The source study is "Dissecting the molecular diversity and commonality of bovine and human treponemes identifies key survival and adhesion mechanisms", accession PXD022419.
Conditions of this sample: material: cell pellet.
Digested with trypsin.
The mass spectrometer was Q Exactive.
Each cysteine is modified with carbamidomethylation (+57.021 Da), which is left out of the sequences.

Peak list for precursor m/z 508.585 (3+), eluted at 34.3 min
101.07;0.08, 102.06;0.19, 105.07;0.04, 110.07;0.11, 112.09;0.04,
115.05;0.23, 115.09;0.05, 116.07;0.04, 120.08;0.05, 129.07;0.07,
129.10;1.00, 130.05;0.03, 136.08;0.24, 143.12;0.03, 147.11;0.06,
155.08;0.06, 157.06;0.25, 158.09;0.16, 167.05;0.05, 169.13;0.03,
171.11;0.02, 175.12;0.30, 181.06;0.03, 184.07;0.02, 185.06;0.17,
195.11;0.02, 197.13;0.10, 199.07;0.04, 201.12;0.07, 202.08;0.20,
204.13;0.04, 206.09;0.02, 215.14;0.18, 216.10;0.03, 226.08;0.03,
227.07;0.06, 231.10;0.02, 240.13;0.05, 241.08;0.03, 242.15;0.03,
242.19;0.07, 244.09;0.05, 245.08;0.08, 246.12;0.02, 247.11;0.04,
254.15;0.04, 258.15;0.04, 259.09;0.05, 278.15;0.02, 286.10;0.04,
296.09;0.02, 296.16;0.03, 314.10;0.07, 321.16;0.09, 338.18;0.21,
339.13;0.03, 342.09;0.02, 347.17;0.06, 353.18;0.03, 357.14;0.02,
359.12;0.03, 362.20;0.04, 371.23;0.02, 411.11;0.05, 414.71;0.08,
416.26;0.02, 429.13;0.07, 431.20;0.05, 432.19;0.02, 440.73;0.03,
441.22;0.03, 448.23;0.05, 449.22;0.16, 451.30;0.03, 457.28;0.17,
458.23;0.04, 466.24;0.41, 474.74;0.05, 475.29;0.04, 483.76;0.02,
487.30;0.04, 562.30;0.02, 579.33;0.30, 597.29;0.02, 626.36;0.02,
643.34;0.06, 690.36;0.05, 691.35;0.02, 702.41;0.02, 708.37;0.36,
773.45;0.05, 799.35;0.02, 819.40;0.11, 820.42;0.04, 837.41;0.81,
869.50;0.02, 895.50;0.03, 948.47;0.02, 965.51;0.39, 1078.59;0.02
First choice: SNEDLKEEIQYR, 0.99
Modified residues: none
Elemental formula: C64H102N18O25
Bond coverage: 9 of 11
Protein: Uncharacterized protein (FUT82_10420, A0A0B7GTD6)
Position in protein: 92-103
Residues the ladder does not order: S1-N2, E3-D4
Fragment assignments:
101.07 imm Q
102.06 imm E
112.09 imm R-NH3
136.08 imm Y
158.09 y1-NH3
175.12 y1
184.07 b2-H2O
185.06 b2-NH3
202.08 b2
216.10 int NE-CO
226.08 int NE-H2O
227.07 int ED-H2O
231.10 int EE-CO
240.13 int KE-H2O
241.08 int EE-H2O
242.15 int IQ
242.19 int LK
244.09 int NE
245.08 int ED
258.15 int KE
259.09 int EE
314.10 b3-NH3
321.16 y2-NH3
338.18 y2
359.12 int NED
371.23 int LKE
429.13 b4-NH3
448.23 y3-H2O
449.22 y3-NH3
466.24 y3
474.74 y7-NH3 2+
562.30 y4-NH3
579.33 y4
690.36 y5-H2O
691.35 y5-NH3
708.37 y5
799.35 b7-NH3
819.40 y6-H2O
837.41 y6
965.51 y7
1078.59 y8